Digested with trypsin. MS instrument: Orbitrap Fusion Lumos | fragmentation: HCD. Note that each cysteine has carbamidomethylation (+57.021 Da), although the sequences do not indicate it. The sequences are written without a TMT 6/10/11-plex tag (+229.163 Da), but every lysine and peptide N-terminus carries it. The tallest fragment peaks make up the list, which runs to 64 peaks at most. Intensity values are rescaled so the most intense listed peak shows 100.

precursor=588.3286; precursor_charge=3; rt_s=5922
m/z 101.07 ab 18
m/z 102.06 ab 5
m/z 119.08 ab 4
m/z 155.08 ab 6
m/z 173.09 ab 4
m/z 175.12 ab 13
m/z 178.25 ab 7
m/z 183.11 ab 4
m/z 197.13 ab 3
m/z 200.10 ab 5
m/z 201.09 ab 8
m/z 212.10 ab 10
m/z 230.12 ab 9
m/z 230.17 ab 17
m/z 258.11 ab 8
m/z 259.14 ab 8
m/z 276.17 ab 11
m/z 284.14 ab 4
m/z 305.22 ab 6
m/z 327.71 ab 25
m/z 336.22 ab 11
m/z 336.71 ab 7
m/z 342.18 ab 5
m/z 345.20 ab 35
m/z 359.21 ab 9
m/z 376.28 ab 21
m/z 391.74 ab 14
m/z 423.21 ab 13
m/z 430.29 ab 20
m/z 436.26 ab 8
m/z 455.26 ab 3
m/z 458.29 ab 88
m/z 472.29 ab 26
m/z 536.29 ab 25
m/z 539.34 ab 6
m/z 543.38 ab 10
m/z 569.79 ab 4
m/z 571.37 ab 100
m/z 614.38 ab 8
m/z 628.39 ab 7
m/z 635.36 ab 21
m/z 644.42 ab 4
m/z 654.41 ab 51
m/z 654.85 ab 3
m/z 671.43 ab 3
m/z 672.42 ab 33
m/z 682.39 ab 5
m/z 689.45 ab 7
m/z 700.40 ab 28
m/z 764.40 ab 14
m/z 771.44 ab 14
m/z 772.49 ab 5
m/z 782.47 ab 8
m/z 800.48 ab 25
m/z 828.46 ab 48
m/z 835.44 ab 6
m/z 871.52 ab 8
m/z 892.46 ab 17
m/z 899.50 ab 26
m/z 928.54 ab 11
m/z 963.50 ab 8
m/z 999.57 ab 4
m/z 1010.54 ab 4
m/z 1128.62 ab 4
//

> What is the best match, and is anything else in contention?
DILTQAGAEVLM[Oxidation]TR [very strong]

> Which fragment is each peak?
571.37 b3 | 458.29 b2 | 654.41 b4-H2O | 828.46 y8-CH4SO | 345.20 b1 | 672.42 b4 | 700.40 y6-CH4SO | 472.29 y4-CH4SO | 899.50 y9-CH4SO | 536.29 y4 | 800.48 b5 | 635.36 y5 | 430.29 a2 | 101.07 imm(Q) | 892.46 y8 | 230.17 intact tag | 771.44 y7-CH4SO | 764.40 y6 | 175.12 y1 | 423.21 y3 | 276.17 y2 | 928.54 b7 | 212.10 y3 2+ | 543.38 a3 | 230.12 int TQ | 359.21 y3-CH4SO | 201.09 int AE | 782.47 b5-H2O | 963.50 y9 | 871.52 b6 | 259.14 y2-NH3 | 258.11 int GAE | 835.44 y7 | 200.10 int QA | 772.49 a5 | 102.06 imm(E) | 1128.62 b9 | 173.09 int AE-CO | 644.42 a4 | 999.57 b8

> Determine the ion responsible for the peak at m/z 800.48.
The ion b5 accounts for m/z 800.48: the first 5 residues (DILTQ), charge 1+.

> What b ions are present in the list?
b1, b2, b3, b4, b5, b6, b7, b8 and b9.